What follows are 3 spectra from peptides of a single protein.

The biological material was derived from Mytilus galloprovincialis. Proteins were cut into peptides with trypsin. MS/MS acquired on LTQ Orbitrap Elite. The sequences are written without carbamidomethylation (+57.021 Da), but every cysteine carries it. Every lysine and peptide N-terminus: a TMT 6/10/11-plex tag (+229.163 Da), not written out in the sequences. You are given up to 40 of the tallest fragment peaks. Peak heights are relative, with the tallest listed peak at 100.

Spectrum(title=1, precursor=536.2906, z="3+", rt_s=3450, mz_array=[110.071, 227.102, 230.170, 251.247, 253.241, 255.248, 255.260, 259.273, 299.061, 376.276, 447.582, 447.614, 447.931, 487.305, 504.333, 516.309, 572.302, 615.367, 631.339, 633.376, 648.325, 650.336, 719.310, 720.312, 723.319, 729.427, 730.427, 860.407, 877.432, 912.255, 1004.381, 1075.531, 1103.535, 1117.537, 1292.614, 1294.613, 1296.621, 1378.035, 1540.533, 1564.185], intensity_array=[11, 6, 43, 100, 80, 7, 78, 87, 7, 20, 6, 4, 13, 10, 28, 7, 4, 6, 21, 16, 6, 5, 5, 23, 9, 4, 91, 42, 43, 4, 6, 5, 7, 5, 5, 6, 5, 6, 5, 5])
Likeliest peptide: FRDNDPEQK - 0.99
Annotation: 376.276 is y1; 504.333 is y2; 633.376 is y3; 730.427 is y4; 877.432 is b5; 1103.535 is b7; 487.305 is y2-NH3; 615.367 is y3-H2O; 516.309 is b2-NH3; 631.339 is b3-NH3; 860.407 is b5-NH3; 1075.531 is a7; 230.170 is intact tag

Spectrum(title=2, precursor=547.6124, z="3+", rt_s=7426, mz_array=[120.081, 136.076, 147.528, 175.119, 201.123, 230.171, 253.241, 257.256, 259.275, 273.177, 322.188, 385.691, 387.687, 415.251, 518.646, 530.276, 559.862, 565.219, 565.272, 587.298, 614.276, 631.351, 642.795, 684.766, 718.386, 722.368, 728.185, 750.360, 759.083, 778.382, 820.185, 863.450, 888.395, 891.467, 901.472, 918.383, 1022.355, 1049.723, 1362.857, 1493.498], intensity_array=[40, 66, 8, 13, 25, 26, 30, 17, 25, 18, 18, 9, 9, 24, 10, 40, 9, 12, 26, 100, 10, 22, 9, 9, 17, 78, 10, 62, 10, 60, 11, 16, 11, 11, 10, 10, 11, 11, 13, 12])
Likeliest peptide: ANDGYLNVNEFR - 0.99
Annotation: 175.119 is y1; 322.188 is y2; 565.272 is y4; 778.382 is y6; 891.467 is y7; 415.251 is b2; 530.276 is b3; 587.298 is b4; 750.360 is b5; 863.450 is b6; 722.368 is a5; 120.081 is imm(F); 136.076 is imm(Y); 230.171 is intact tag

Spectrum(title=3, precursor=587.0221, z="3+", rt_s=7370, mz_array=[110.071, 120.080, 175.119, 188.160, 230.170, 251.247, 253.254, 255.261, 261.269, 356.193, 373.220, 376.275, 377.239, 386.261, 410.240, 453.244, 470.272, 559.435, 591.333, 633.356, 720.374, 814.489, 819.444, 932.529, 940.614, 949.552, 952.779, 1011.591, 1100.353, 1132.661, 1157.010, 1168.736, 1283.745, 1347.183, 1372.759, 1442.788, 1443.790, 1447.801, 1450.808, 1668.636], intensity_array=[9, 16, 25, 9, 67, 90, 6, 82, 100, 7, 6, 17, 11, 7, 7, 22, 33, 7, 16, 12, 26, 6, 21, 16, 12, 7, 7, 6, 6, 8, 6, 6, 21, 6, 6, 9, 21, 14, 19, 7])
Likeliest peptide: FVDEVLKPPTR - 0.99
Annotation: 175.119 is y1; 373.220 is y3; 470.272 is y4; 940.614 is y6; 1283.745 is y9; 377.239 is b1; 591.333 is b3; 720.374 is b4; 819.444 is b5; 932.529 is b6; 356.193 is y3-NH3; 453.244 is y4-NH3; 120.080 is imm(F); 230.170 is intact tag

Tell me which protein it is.
EF-hand domain-containing protein (MGAL_10B044847, A0A8B6BEK1).

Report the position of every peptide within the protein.
FRDNDPEQK (166-174), ANDGYLNVNEFR (886-897), FVDEVLKPPTR (932-942).

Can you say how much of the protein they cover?
Covered residues: 32/948 (3%).